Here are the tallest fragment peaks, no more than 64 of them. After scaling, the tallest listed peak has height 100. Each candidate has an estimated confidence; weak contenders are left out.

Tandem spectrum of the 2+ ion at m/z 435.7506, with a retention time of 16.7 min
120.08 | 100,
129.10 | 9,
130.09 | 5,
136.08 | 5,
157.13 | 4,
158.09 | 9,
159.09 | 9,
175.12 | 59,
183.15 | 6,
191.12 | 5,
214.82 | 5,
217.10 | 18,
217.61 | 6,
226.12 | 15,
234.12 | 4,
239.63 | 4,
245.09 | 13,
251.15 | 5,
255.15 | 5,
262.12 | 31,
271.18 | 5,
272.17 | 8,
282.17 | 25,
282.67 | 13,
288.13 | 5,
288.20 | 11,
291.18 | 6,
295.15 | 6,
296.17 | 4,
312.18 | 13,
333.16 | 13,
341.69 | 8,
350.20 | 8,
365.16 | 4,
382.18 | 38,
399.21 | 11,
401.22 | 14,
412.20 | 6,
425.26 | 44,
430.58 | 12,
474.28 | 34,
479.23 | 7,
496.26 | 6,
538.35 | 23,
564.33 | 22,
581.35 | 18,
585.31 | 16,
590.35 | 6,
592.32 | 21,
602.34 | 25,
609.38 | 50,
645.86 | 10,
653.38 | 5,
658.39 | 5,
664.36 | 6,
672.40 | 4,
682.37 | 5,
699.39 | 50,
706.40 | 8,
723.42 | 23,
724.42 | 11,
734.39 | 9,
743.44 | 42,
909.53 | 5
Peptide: FNLAHLR
Match confidence: 70%
Could also be: FNALHLR (25%)
Two adjacent residues could be the other way round.
Assigned peaks (first sequence): imm(F) 120.08; y1 175.12; y5 609.38; y3 425.26; b2 262.12; y6 723.42; b2-NH3 245.09; y2 288.20; y1-NH3 158.09; y6-NH3 706.40; y2-NH3 271.18; a2 234.12

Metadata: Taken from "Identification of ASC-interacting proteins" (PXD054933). The sample material stems from Mus musculus. Sample details: material: bone marrow-derived macrophages; genotype: wild type; treatment: LPS plus ATP; dose: LPS 500 ng/mL, ATP 5 mM; extract: anti-ASC immunoprecipitation. Proteins were digested with trypsin. Tandem mass spectra were obtained on Q Exactive HF by means of HCD fragmentation.